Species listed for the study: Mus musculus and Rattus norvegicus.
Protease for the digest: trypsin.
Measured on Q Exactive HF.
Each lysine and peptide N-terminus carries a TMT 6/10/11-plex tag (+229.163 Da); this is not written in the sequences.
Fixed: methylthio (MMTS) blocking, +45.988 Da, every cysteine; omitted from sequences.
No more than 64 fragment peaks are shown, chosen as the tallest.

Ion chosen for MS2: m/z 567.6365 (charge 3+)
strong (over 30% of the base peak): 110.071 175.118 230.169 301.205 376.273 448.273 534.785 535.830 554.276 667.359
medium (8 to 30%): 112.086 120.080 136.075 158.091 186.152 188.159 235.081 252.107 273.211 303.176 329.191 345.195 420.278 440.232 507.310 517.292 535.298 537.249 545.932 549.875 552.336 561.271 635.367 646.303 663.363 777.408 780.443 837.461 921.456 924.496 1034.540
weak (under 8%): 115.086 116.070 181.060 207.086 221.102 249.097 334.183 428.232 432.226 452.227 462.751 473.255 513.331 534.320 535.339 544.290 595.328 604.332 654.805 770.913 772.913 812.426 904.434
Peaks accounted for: 175.118 -> y1 | 303.176 -> y2 | 440.232 -> y3 | 554.276 -> y4 | 667.359 -> y5 | 334.183 -> y5 2+ | 780.443 -> y6 | 837.461 -> y7 | 924.496 -> y8 | 462.751 -> y8 2+ | 301.205 -> b1 | 448.273 -> b2 | 663.363 -> b4 | 777.408 -> b5 | 921.456 -> b7 | 1034.540 -> b8 | 158.091 -> y1-NH3 | 537.249 -> y4-NH3 | 517.292 -> b3-H2O | 904.434 -> b7-NH3 | 273.211 -> a1 | 420.278 -> a2 | 507.310 -> a3 | 635.367 -> a4 | 252.107 -> int(NH) | 110.071 -> imm(H) | 112.086 -> imm(R-NH3) | 120.080 -> imm(F) | 230.169 -> intact tag
Top hit: AFSQNSGLINHQR (99%)
Modified residues: only the fixed ones; Molecular formula: C70[13C]4H118N23[15N]O22; Monoisotopic mass: 1699.8957 Da; Observed mass: 1699.888 Da; Residues the ladder does not order: S3-Q4